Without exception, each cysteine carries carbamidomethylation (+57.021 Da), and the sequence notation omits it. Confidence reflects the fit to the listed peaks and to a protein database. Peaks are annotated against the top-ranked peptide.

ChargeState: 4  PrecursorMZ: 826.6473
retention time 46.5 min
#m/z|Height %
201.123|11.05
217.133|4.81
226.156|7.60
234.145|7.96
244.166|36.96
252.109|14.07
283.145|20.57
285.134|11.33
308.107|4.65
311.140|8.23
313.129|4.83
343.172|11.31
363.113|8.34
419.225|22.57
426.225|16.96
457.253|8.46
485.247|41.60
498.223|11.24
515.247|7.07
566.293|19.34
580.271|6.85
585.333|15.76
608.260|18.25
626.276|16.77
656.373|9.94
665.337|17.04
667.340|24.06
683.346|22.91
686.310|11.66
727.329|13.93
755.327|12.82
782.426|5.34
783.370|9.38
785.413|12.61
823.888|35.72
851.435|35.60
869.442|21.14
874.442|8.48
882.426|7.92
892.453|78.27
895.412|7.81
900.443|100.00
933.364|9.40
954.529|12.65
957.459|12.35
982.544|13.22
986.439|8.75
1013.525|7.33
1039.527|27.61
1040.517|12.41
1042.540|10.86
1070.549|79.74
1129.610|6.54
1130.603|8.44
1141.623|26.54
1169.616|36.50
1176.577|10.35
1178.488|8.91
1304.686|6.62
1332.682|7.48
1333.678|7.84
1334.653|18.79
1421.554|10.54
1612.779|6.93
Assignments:
  419.225 y(5)
  566.293 y(6) +F
  667.340 y(7) +T
  892.453 y(9) +PQ
  1039.527 y(10) +F
  1176.577 y(11) +H
  1334.653 y(13) +GT
  986.439 y(17)++
  201.123 b(2) +IS
  585.333 b(5) +RVE
  656.373 b(6) +A
  785.413 b(7) +E
  900.443 b(8) +D
  1013.525 b(9) +L
  1070.549 b(10) +G
  1169.616 b(11) +V
  1332.682 b(12) +Y
  874.442 y(9)-H2O
  882.426 b(8)-H2O
  1141.623 a(11)
  1304.686 a(12)
  285.134 int. HF
  1333.678 b(12) isotope
Best candidate: ISRVEAEDLGVYYCWQGTHFPQTFGGGTK
Est. probability: 99%
PTMs: only the fixed ones | Chemical formula: C149H215N39O45S | Cleavages seen: 16 of 28 | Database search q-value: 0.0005 | Observed mass: 3302.560 Da

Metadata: The peptides result from digestion with trypsin. Fragmentation by HCD; spectra measured on Q Exactive.